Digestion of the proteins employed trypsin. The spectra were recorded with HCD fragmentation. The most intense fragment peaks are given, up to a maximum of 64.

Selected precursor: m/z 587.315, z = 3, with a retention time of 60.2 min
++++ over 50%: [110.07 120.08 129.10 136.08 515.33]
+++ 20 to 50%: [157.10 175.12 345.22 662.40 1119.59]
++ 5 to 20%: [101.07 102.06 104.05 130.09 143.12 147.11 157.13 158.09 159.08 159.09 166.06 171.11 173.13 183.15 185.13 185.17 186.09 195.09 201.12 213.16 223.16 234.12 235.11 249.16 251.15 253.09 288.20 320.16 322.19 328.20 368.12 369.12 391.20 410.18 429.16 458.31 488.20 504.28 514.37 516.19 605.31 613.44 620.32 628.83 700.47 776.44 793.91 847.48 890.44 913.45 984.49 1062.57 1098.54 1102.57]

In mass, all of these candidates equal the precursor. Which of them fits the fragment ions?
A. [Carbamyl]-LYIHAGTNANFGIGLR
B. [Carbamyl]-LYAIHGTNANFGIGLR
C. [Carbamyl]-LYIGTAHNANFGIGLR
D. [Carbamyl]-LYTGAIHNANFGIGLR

[Carbamyl]-LYAIHGTNANFGIGLR, labeled B.

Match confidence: fairly high
Fragment annotation: 110.07 (Imm-H) | 120.08 (Imm-F) | 129.10 (a1) | 136.08 (Imm-Y) | 515.33 (y5) | 175.12 (y1) | 662.40 (y6) | 345.22 (y3) | 1119.59 (y11) | 157.10 (b1) | 620.32 (y12-NH3++) | 776.44 (y7) | 628.83 (y12++) | 1102.57 (y11-NH3) | 458.31 (y4) | 195.09 (internal HG) | 157.13 (internal AI-CO) | 143.12 (internal GI-CO) | 320.16 (b2) | 504.28 (b4) | 158.09 (y1-NH3) | 391.20 (b3) | 913.45 (b8) | 235.11 (internal YA) | 984.49 (b9) | 288.20 (y2) | 1098.54 (b10) | 171.11 (internal GI) | 410.18 (internal HGTN) | 322.19 (internal AIH) | 847.48 (y8) | 159.08 (internal GT) | 251.15 (internal IH) | 328.20 (y3-NH3) | 185.13 (internal AI) | 186.09 (internal NA) | 793.91 (y15-NH3++) | 1062.57 (y10) | 223.16 (internal IH-CO)